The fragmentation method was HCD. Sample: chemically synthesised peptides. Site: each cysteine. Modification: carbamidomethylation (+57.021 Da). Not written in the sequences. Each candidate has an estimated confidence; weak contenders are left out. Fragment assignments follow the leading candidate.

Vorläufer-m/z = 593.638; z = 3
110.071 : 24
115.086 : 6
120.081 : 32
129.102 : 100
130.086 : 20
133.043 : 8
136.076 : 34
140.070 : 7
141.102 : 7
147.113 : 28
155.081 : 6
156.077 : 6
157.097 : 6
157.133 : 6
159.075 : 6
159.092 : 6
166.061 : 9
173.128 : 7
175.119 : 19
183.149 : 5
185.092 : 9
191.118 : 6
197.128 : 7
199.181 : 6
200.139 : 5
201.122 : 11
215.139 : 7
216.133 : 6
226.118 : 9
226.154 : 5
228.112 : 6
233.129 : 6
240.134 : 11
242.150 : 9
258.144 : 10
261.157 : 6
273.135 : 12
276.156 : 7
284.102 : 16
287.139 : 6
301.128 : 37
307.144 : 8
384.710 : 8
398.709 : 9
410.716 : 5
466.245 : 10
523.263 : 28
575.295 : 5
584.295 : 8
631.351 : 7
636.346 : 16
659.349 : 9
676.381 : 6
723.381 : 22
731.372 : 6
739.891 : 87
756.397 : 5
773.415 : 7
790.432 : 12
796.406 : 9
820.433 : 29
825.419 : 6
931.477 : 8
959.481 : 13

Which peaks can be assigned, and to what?
110.07: immonium H, 136.08: immonium Y, 157.10: internal PS-CO, 173.13: internal SL-CO, 175.12: y1, 185.09: internal PS, 201.12: internal SL, 240.13: internal SLG-H2O, 242.15: internal LGA, 258.14: internal SLG, 273.14: a2, 301.13: b2, 398.71: b6++, 410.72: y8++, 466.25: y4, 523.26: y5, 636.35: y6, 659.35: internal PRELY, 723.38: y7, 731.37: y13-NH3++, 739.89: y13++, 796.41: b6, 820.43: y8, 931.48: a7, 959.48: b7

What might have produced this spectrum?
YHPRELYPSLGAGYR
Confidence: very high

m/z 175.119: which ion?
Peak at m/z 175.119, assigned y1: the last residue (R), charge 1+.